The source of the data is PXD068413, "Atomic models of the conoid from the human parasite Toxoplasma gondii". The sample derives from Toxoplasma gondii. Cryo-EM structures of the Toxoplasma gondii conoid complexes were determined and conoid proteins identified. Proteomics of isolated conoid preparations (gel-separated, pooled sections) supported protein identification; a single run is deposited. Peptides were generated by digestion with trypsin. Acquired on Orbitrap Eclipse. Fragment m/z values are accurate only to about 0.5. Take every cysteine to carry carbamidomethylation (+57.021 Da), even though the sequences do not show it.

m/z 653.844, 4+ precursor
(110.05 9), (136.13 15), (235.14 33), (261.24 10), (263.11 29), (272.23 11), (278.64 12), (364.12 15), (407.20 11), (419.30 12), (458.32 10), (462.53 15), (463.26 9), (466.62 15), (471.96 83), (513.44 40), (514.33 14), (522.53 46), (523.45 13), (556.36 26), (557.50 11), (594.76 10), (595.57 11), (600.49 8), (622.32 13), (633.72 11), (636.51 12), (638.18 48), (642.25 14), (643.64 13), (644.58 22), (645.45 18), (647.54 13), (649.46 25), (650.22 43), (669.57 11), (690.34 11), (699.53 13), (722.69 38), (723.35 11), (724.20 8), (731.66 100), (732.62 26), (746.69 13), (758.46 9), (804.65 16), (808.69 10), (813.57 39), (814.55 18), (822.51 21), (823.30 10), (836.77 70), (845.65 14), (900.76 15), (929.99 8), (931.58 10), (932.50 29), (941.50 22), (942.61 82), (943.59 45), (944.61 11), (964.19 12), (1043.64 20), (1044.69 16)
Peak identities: [(731.66, "b14^2"), (836.77, "b16^2"), (813.57, "y7"), (722.69, "b14-H2O^2"), (556.36, "y4"), (941.50, "y8"), (814.55, "y7 M+1"), (900.76, "b17^2"), (622.32, "b6"), (419.30, "y3"), (669.57, "y5"), (557.50, "y4 M+1"), (272.23, "y2"), (110.05, "immonium H"), (463.26, "b4-NH3")]
Best candidate: RPEPAASM(ox)PPRPASPLQGSLHFPR - strong
Matched intensity: 29%
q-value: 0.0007
Protein: Kinesin motor domain-containing protein (TGME49_267370, S8EYX5)
Residues: 1903-1926
Protein's organism: Toxoplasma gondii
Neutral mass: 2611.347 Da